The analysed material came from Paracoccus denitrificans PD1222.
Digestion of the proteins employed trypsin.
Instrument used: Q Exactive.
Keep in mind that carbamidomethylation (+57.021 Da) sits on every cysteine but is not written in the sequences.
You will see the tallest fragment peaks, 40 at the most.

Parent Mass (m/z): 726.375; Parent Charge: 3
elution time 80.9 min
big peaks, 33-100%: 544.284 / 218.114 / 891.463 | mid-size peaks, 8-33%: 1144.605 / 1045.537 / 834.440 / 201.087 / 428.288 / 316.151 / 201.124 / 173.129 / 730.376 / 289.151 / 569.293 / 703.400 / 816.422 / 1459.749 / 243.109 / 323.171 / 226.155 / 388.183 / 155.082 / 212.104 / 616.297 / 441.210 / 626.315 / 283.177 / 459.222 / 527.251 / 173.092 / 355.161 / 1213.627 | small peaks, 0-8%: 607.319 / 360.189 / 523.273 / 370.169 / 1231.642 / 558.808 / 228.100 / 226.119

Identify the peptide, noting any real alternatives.
* KVSISSTMGPGVSLDLGSTAAAQ (confident)

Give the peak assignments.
{"y2": 218.114, "y3": 289.151, "y4": 360.189, "b4": 428.288, "b7": 703.400, "b8": 834.440, "b9": 891.463, "b11": 1045.537, "b11++": 523.273, "b12": 1144.605, "b13": 1231.642, "b15": 1459.749, "b15++": 730.376, "y2-NH3": 201.087, "b13-H2O": 1213.627, "b13-H2O++": 607.319, "internal GP": 155.082, "internal TA": 173.092, "internal SI-CO": 173.129, "internal SI": 201.124, "internal GPG": 212.104, "internal SLD": 316.151, "internal PGVSLD": 569.293}

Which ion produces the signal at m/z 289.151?
The signal at m/z 289.151 corresponds to y3, namely the last 3 residues (AAQ), charge 1+.

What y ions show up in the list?
y2, y3 and y4.